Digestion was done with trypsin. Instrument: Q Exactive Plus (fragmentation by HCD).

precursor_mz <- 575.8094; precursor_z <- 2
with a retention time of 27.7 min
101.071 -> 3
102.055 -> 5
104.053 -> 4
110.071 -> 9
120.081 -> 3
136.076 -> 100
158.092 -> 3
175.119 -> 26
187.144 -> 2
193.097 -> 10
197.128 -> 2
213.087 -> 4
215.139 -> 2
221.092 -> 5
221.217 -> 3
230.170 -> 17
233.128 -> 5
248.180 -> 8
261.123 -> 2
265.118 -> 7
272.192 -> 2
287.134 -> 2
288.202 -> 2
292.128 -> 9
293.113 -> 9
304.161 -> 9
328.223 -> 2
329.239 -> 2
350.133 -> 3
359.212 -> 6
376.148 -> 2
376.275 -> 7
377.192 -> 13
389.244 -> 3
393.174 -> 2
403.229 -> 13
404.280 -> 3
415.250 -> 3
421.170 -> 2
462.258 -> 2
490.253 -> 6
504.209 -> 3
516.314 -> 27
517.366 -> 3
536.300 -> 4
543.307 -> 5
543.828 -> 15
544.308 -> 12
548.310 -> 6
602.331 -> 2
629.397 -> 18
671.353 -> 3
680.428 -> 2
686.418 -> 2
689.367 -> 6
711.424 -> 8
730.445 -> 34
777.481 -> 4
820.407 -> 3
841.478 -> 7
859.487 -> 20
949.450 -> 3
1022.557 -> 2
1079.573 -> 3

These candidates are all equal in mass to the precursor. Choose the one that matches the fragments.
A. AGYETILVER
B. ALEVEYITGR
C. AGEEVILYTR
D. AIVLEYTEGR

Option A: AGYETILVER.

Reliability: 99%
Peaks accounted for: a2+ 101.071, immonium E 102.055, immonium Y 136.076, y1-NH3+ 158.092, y1+ 175.119, internal TI-CO 187.144, internal GY-CO 193.097, internal TI-H2O 197.128, internal TI 215.139, internal GY 221.092, internal YE-CO 265.118, y2-NH3+ 287.134, b3+ 292.128, internal YE 293.113, y2+ 304.161, internal TIL 328.223, internal GYE 350.133, a4+ 393.174, y3+ 403.229, b4+ 421.170, b5-H2O+ 504.209, y4+ 516.314, y5+ 629.397, y6+ 730.445, y7-H2O+ 841.478, y7+ 859.487, y8+ 1022.557, y9+ 1079.573